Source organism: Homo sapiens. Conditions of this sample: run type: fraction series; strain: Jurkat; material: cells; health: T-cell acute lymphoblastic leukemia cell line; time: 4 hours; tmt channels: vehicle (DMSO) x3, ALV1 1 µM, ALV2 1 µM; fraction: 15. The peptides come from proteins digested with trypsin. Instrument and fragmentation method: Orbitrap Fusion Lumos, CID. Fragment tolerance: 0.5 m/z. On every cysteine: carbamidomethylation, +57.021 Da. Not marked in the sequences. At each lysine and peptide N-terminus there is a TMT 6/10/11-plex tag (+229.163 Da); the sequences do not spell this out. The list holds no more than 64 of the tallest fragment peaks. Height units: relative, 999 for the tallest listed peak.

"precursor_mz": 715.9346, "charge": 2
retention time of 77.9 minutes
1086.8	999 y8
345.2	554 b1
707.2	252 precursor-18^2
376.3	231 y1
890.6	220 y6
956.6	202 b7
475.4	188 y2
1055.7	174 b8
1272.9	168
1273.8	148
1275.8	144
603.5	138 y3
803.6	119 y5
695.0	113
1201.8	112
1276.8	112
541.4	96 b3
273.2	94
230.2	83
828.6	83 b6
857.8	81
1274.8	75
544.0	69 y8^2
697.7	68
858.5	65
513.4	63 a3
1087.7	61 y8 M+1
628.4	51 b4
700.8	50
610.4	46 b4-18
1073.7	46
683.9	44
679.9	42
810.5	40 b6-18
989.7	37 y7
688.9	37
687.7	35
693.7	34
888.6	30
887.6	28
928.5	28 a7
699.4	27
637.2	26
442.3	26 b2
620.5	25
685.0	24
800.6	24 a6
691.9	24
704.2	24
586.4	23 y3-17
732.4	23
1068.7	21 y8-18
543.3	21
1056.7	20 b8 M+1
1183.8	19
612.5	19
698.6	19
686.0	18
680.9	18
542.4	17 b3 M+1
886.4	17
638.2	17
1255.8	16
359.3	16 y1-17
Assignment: DPVSSLQVK 99%
Mods: only the fixed ones; Calculated mass: 1429.8546 Da; Precursor error: +0.0 ppm; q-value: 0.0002; From protein: NADH dehydrogenase [ubiquinone] 1 alpha subcomplex assembly factor 4 (NDUFAF4, Q9P032); Protein positions: 74-82; Species: Homo sapiens; Measured neutral mass: 1429.855 Da; Order taken from the database: S5-L6